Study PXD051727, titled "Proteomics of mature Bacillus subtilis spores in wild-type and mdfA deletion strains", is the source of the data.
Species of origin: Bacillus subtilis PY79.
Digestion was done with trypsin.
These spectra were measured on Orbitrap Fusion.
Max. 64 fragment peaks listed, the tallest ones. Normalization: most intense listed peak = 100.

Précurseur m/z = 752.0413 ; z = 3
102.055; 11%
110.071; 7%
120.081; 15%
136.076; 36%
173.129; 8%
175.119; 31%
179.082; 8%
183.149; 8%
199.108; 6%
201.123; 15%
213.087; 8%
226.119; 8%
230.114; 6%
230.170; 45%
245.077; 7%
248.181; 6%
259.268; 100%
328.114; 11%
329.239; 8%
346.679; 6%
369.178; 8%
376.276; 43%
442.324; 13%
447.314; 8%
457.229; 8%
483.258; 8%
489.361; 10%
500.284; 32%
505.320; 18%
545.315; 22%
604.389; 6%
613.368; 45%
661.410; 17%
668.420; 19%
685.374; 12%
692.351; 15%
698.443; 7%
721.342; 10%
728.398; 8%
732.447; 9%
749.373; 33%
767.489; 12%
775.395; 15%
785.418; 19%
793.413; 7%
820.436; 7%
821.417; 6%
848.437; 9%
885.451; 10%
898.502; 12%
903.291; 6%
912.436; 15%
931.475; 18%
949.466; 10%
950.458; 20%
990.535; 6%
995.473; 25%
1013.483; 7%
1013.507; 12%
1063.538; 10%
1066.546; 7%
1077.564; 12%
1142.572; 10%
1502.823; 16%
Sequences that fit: {"[TMT6plex]-LSDM[Oxidation]GYTVEDLGDIPIN[Deamidated]R": "very likely"}
PTMs: a TMT 6/10/11-plex tag on the N-terminus, oxidation on M4 and deamidation on N17
Chemical formula: C94[13C]4H157N22[15N]O35S
Theoretical neutral mass: 2253.1038 Da
Mass error: -0.8 ppm
Share of listed intensity explained: 41%
Bond coverage: 12 of 17
Protein: Arginase (rocF, P39138)
Position in protein: 37-54
Organism: Bacillus subtilis
Precursor neutral mass: 2253.102 Da
Order not fixed by the main ion series: L1-D3, E9-D10, P15-N17
Fragment matches: E immonium at 102.055 | Y immonium at 136.076 | y1 at 175.119 | cleaved tag at 230.170 | int VEDL at 457.229 | y4-NH3 at 483.258 | y4 at 500.284 | b3 at 545.315 | y5 at 613.368 | b5-CH4SO at 685.374 | b4 at 692.351 | y6 at 728.398 | b5 at 749.373 | y7 at 785.418 | b6-CH4SO at 848.437 | y8 at 898.502 | b6 at 912.436 | b7-H2O at 995.473 | b7 at 1013.483 | y10 at 1142.572